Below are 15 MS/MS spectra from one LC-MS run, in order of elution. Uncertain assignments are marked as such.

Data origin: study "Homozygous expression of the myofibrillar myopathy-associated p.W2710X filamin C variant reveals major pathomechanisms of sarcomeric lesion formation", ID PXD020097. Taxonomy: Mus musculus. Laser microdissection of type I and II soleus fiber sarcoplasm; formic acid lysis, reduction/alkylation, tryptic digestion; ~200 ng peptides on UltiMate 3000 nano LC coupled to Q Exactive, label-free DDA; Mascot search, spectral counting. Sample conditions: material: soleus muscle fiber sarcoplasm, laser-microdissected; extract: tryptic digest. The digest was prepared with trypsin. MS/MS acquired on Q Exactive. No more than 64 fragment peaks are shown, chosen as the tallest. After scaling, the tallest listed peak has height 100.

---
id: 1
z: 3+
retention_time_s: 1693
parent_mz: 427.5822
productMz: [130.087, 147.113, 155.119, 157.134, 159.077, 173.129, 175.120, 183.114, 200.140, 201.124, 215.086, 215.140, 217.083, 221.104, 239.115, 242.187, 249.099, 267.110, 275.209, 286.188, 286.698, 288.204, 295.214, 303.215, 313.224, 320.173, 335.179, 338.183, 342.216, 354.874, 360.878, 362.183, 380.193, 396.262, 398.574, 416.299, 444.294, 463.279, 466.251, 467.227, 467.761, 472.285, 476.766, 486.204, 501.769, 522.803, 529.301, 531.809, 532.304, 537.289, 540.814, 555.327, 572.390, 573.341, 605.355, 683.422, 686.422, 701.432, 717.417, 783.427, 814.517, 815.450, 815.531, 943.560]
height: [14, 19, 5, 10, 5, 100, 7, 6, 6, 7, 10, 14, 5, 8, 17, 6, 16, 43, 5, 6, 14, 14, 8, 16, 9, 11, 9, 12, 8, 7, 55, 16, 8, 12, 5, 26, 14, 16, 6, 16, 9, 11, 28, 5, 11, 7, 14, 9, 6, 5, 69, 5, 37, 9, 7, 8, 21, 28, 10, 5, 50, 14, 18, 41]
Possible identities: {"SIHELEK[Formyl]IRK": "90%"}
Monoisotopic mass: 1279.7248 Da; Matched intensity: 69%; Protein: Myosin-7 (Myh7, Q91Z83); Residues the ladder does not order: none
Labelled peaks: 130.087 [y1-17], 147.113 [y1], 173.129 [a2], 183.114 [b2-18], 200.140 [y3-17^2], 201.124 [b2], 239.115 [int(HE-28)], 249.099 [int(HE-18)], 267.110 [int(HE)], 286.188 [y2-17], 286.698 [y4^2], 303.215 [y2], 320.173 [b3-18], 338.183 [b3], 342.216 [y5-18^2], 360.878 [y8^3], 362.183 [int(IHE-18)], 380.193 [int(IHE)], 398.574 [y9^3], 416.299 [y3], 463.279 [y7-18^2], 467.227 [b4], 472.285 [y7^2], 531.809 [y8-18^2], 532.304 [y8-17^2], 540.814 [y8^2], 555.327 [int(EK[Formyl]IR)], 572.390 [y4], 683.422 [y5-18], 701.432 [y5], 814.517 [y6], 943.560 [y7]

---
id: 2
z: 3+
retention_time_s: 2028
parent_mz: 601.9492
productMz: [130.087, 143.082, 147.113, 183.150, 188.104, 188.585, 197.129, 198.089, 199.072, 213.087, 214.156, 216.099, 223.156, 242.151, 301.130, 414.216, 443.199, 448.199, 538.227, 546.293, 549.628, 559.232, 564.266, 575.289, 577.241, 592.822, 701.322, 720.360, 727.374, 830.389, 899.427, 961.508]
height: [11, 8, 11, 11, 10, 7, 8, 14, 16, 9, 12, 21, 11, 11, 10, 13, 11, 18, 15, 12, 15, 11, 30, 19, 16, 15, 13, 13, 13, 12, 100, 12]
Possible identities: {"NTEFYHIPTHSD[Carbamidomethyl]ASK": "30%", "NTEFYHIPTH[Carbamidomethyl]SDASK": "10%"}
The doubt is over which residue is modified.
Labelled peaks for the first candidate: 130.087 [y1-17], 147.113 [y1], 188.104 [a2], 198.089 [b2-18], 199.072 [b2-17], 216.099 [b2], 301.130 [int(YH)], 414.216 [int(YHI)], 448.199 [int(FYH)], 564.266 [y5], 575.289 [y10^2], 577.241 [int(EFYH)], 701.322 [y6], 899.427 [y8]

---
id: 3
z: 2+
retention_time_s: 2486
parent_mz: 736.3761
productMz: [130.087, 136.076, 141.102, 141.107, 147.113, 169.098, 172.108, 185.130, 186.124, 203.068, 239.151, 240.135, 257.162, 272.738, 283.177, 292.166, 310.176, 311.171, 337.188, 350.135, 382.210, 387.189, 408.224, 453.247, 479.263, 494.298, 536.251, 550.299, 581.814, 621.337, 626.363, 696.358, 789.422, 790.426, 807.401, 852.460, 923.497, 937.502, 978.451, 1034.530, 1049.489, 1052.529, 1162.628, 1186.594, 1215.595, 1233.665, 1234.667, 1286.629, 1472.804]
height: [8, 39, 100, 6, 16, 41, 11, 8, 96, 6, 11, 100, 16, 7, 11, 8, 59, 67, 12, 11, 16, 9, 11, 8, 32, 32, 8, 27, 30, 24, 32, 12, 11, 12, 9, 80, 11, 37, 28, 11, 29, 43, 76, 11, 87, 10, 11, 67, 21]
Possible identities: {"[Carbamidomethyl]-KAYDLQSDAIYK": "80%", "K[Carbamidomethyl]AYDLQSDAIYK": "10%"}
The doubt is over which residue is modified.
Protein: Nebulin (Neb, A0A571BF58)
Labelled peaks for the first candidate: 130.087 [y1-17], 136.076 [imm(Y)], 147.113 [y1], 185.130 [int(AI)], 186.124 [b1], 203.068 [int(SD)], 239.151 [b2-18], 240.135 [b2-17], 257.162 [b2], 292.166 [y2-18], 310.176 [y2], 350.135 [int(AYD)], 387.189 [int(SDAI)], 494.298 [y4], 696.358 [y6], 937.502 [y8], 978.451 [b8], 1049.489 [b9], 1052.529 [y9], 1215.595 [y10], 1286.629 [y11]

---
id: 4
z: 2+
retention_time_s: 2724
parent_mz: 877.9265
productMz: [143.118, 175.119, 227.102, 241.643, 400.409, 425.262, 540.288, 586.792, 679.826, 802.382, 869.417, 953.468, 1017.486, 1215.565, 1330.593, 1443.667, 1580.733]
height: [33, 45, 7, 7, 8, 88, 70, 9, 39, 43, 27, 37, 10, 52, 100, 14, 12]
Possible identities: {"[Carbamidomethyl]-IPEGERVDFDDIHR": "40%", "IPE[Carbamidomethyl]GERVDFDDIHR": "20%"}
The doubt is over which residue is modified.
Labelled peaks for the first candidate: 143.118 [a1], 175.119 [y1], 227.102 [int(PE)], 425.262 [y3], 540.288 [y4], 586.792 [y9^2], 679.826 [y11^2], 802.382 [y6], 869.417 [prec-17^2], 953.468 [b8], 1215.565 [b10], 1330.593 [b11], 1443.667 [b12], 1580.733 [b13]

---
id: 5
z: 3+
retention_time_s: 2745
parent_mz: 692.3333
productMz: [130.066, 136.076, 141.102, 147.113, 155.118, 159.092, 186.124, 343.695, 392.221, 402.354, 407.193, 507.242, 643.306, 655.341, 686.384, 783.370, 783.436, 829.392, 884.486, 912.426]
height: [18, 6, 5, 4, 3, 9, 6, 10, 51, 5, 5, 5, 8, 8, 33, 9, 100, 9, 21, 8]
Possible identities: {"[Carbamidomethyl]-KAAADEWTTC[Carbamidomethyl]TPPSGLQGK": "30%"}
Labelled peaks: 147.113 [y1], 159.092 [imm(W)], 186.124 [b1], 343.695 [y7^2], 392.221 [y8^2], 507.242 [b9-18^2], 643.306 [b6], 686.384 [y7], 783.436 [y8], 829.392 [b7], 884.486 [y9], 912.426 [b8-18]

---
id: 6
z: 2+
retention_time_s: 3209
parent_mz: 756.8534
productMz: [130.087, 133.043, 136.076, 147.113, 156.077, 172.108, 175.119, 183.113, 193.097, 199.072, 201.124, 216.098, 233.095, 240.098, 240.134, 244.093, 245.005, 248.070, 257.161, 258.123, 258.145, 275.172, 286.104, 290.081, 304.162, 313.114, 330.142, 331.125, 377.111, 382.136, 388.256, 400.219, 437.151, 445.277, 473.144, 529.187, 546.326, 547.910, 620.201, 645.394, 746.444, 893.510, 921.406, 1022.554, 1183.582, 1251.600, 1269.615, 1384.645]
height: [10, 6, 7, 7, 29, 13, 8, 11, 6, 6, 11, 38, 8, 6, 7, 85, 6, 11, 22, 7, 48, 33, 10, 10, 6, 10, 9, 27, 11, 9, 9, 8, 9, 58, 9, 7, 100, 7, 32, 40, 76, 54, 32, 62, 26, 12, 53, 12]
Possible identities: {"[Carbamidomethyl]-ADSC[Carbamidomethyl]EFTVTGLQK": "90%"}
Monoisotopic mass: 1511.6926 Da; Matched intensity: 81%; Protein: Titin (Ttn, A2ASS6); Residues the ladder does not order: none
Labelled peaks: 130.087 [y1-17], 133.043 [imm(C(cam))], 147.113 [y1], 183.113 [int(TV-18)], 201.124 [int(TV)], 216.098 [a2], 244.093 [b2], 248.070 [int(SC[Carbamidomethyl])], 257.161 [y2-18], 258.145 [y2-17], 275.172 [y2], 290.081 [int(C[Carbamidomethyl]E)], 313.114 [b3-18], 331.125 [b3], 377.111 [int(SC[Carbamidomethyl]E)], 388.256 [y3], 400.219 [int(TGLQ)], 437.151 [int(C[Carbamidomethyl]EF)], 445.277 [y4], 473.144 [b4-18], 546.326 [y5], 620.201 [b5], 645.394 [y6], 746.444 [y7], 893.510 [y8], 1022.554 [y9], 1251.600 [y11-18], 1269.615 [y11], 1384.645 [y12]

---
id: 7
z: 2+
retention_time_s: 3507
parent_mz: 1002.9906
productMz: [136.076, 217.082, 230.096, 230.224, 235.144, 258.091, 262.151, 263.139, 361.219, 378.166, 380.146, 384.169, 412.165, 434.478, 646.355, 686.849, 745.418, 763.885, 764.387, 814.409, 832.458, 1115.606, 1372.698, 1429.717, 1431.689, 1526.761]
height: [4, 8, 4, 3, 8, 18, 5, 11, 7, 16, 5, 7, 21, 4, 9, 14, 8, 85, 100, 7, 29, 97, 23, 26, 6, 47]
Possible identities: {"VYDTPGPC[Carbamidomethyl]PSVSVK[Formyl]EVSR": "90%"}
Monoisotopic mass: 2003.9622 Da; Matched intensity: 97%; Protein: Titin (Ttn, A2ASS6); Residues the ladder does not order: V1-Y2, P7-C8, P9-V11, K14-E15, S17-R18
Labelled peaks: 136.076 [imm(Y)], 217.082 [int(DT)], 230.096 [int(PC[Carbamidomethyl]-28)], 235.144 [a2], 258.091 [int(PC[Carbamidomethyl])], 262.151 [y2], 263.139 [b2], 361.219 [y3], 378.166 [b3], 380.146 [int(YDT)], 412.165 [int(PGPC[Carbamidomethyl])], 646.355 [y5], 686.849 [y12^2], 745.418 [y6], 763.885 [y14^2], 764.387 [y14^2 iso1], 814.409 [y15^2], 832.458 [y7], 1115.606 [y10], 1372.698 [y12], 1429.717 [y13], 1526.761 [y14]

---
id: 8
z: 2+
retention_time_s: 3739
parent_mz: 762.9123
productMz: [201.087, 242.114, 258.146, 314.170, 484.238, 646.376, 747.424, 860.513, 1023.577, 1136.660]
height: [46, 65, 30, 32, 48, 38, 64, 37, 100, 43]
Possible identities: {"STAELYLTTK[Formyl]EIK": "35%"}
Labelled peaks: 201.087 [int(AE)], 242.114 [b3-18], 258.146 [int(TK[Formyl])], 314.170 [int(AEL)], 484.238 [b5-18], 646.376 [y5], 747.424 [y6], 860.513 [y7], 1023.577 [y8], 1136.660 [y9]

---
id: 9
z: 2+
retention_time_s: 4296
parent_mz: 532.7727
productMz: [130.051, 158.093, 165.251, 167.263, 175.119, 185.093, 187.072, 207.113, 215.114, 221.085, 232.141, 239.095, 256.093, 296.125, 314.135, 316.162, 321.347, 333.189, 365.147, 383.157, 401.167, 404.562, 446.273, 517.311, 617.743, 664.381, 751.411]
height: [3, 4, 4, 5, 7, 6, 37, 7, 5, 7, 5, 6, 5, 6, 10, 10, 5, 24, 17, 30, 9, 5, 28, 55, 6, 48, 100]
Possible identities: {"[Formyl]-VGESFALTGR": "90%"}
Monoisotopic mass: 1063.5298 Da; Matched intensity: 85%; Protein: Titin (Ttn, A2ASS6); Residues the ladder does not order: V1-G2
Labelled peaks: 158.093 [y1-17], 175.119 [y1], 185.093 [b2], 187.072 [int(GE)], 215.114 [y2-17], 232.141 [y2], 296.125 [b3-18], 314.135 [b3], 316.162 [y3-17], 333.189 [y3], 383.157 [b4-18], 401.167 [b4], 446.273 [y4], 517.311 [y5], 664.381 [y6], 751.411 [y7]

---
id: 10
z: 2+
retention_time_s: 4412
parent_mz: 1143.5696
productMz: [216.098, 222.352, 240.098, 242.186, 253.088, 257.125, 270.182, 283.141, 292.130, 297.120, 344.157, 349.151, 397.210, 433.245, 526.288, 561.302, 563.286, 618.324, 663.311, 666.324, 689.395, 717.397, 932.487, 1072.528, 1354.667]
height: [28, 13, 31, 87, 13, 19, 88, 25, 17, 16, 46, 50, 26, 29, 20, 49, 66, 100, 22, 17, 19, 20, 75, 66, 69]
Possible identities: {"[Carbamidomethyl]-VIYQGVNTPGQPVSLEGQQQS": "40%"}
Labelled peaks: 216.098 [y2-18], 242.186 [a2], 257.125 [int(QQ)], 270.182 [b2], 283.141 [int(PGQ)], 292.130 [int(YQ)], 344.157 [y3-18], 349.151 [int(YQG)], 433.245 [b3], 526.288 [int(PVSLE)], 561.302 [b4], 618.324 [b5], 689.395 [a6], 717.397 [b6], 932.487 [b8], 1072.528 [y10], 1354.667 [y13]

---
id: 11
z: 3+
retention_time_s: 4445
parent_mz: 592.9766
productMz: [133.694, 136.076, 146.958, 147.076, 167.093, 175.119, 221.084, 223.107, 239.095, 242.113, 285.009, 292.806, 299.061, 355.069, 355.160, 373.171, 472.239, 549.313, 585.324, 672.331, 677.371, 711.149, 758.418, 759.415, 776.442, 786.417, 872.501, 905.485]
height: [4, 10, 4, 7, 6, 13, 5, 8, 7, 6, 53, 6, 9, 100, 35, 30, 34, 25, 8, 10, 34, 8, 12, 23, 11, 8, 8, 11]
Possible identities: {"[Carbamidomethyl]-VTDVIEGTEVQFQVR": "70%"}
Labelled peaks: 175.119 [y1], 355.160 [b3-18], 373.171 [b3], 472.239 [b4], 549.313 [y4], 585.324 [b5], 677.371 [y5], 759.415 [y6-17], 776.442 [y6], 905.485 [y7]

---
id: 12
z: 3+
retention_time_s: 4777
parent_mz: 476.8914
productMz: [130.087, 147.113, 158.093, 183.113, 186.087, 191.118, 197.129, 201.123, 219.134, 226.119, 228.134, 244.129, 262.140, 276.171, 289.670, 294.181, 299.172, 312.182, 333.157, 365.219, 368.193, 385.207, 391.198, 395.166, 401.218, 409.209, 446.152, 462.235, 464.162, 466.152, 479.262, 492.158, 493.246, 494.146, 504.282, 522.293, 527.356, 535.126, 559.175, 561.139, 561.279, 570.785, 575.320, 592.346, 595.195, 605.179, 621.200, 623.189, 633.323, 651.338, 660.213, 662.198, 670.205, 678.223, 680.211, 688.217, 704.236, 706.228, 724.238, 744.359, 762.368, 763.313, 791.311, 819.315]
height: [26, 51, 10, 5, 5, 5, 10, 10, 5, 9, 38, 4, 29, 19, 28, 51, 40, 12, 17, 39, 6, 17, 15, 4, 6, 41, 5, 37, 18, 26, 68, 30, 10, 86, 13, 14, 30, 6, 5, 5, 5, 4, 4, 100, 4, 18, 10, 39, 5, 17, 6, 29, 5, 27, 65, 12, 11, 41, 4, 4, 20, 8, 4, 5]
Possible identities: {"GADPEETILNAFK with an aluminium ion in place of three protons (+23.958 Da); the site is not settled": "90%"}
Protein: Myosin regulatory light chain 2, ventricular/cardiac muscle isoform (Myl2, P51667)
Labelled peaks: 130.087 [y1-17], 147.113 [y1], 158.093 [int(NA-28)], 183.113 [y3^2], 186.087 [int(NA)], 228.134 [int(LN)], 276.171 [y2-18], 294.181 [y2], 299.172 [int(LNA)], 333.157 [int(NAF)], 365.219 [y3], 462.235 [y4-17], 466.152 [a5], 479.262 [y4], 494.146 [b5], 575.320 [y5-17], 592.346 [y5], 595.195 [a6], 605.179 [b6-18], 623.189 [b6], 706.228 [b7-18], 724.238 [b7], 819.315 [b8-18]

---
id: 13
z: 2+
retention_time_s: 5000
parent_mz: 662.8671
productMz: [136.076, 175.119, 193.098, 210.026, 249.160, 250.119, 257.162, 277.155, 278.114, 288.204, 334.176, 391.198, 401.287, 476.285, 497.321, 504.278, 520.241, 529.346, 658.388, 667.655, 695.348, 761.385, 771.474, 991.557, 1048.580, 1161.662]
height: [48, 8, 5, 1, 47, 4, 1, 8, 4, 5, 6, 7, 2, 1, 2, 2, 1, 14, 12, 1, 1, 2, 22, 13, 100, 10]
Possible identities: no reliable match

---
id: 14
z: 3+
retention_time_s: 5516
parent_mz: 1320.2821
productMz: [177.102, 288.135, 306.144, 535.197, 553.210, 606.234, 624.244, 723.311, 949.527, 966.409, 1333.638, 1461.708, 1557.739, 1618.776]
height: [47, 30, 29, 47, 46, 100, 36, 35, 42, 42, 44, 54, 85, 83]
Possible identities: {"[Carbamidomethyl]-FTC[Carbamidomethyl]SAVNEAGTVSTSC[Carbamidomethyl]YLAVQVSEEFDKETTLTEK": "40%"}
Labelled peaks: 177.102 [a1], 288.135 [b2-18], 306.144 [b2], 535.197 [b4-18], 553.210 [b4], 606.234 [b5-18], 624.244 [b5], 723.311 [b6], 949.527 [y8], 966.409 [b8], 1461.708 [y26^2], 1618.776 [y29^2]

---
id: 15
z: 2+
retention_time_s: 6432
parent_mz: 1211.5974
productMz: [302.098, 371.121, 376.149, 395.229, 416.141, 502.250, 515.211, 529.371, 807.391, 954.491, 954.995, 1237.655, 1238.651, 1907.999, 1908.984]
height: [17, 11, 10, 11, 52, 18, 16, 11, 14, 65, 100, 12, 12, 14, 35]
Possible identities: {"[Carbamidomethyl]-DENVPPTVEFGPEYFDGLVIK": "35%"}
Labelled peaks: 302.098 [b2], 395.229 [int(VPPT)], 416.141 [b3], 515.211 [b4], 529.371 [y5], 954.491 [y17^2], 954.995 [y17^2 iso1], 1237.655 [y11], 1238.651 [y11 iso1], 1907.999 [y17]